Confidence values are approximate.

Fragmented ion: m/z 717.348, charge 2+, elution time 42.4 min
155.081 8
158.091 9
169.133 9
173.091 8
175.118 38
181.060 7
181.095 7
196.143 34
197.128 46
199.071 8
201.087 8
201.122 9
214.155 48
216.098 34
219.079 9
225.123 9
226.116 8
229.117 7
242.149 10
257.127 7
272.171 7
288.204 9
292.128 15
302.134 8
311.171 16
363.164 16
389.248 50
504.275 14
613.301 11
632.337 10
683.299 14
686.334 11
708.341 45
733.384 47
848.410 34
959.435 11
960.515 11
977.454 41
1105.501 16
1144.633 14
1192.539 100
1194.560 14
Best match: QLSQEDTQDTIR (very strong, 99%)
PTMs: none
Calculated monoisotopic mass: 1432.6794 Da
Matched intensity: 67%
Backbone bonds with an ion: 10 of 11
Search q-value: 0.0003
Order not fixed by the main ion series: Q1-L2
Fragment matches: y10 at 1192.539; y3 at 389.248; a2 at 214.155; y6 at 733.384; precursor-H2O^2+ at 708.341; y8 at 977.454; y1 at 175.118; internal-SQ at 216.098; y7 at 848.410; y9 at 1105.501; b3-H2O at 311.171; b6-H2O at 683.299; y4 at 504.275; y8-H2O at 959.435; y5 at 632.337; b2 at 242.149; internal-LS at 201.122; b2-NH3 at 225.123; y2 at 288.204; y1-NH3 at 158.091

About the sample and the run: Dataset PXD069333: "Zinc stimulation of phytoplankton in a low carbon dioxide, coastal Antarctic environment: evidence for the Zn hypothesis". Digestion of the proteins employed trypsin. MS instrument: Orbitrap Fusion.